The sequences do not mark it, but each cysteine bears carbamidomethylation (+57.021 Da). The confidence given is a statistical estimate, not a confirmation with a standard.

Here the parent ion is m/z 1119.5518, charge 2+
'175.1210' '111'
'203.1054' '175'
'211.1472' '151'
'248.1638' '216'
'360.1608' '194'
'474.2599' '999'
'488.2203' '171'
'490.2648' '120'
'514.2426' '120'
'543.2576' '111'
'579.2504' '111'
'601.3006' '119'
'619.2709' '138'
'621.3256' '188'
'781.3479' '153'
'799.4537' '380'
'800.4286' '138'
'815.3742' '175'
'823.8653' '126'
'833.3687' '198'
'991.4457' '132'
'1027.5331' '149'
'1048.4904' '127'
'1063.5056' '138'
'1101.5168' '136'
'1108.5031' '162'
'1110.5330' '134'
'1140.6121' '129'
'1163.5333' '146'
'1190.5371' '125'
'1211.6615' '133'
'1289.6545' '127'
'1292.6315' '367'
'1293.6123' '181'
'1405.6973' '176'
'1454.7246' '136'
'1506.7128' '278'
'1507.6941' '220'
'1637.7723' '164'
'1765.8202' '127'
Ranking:
1) IPFDQMTIEDLNEAFPETK (confidence 99%)
Formula: C100H152N22O34S
Theoretical neutral mass: 2237.0562 Da
Intensity explained: 39%
Backbone bonds with an ion: 9 of 18
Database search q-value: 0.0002
Protein: ATP synthase peripheral stalk subunit d, mitochondrial (ATP5PD, O75947)
Protein positions: 126-144
Peaks accounted for: [(211.1472, "b2"), (248.1638, "y2"), (474.2599, "y4"), (601.3006, "b5"), (621.3256, "y5"), (815.3742, "b7-H2O"), (1110.5330, "prec-H2O 2+"), (1190.5371, "b10"), (1405.6973, "y12"), (1506.7128, "y13"), (1637.7723, "y14"), (1765.8202, "y15")]

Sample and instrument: The biological material was derived from Homo sapiens. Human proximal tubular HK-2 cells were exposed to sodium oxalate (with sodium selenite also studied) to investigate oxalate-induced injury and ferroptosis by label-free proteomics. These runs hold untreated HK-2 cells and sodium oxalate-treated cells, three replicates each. The digest was prepared with trypsin. Data were collected with HCD fragmentation on Q Exactive.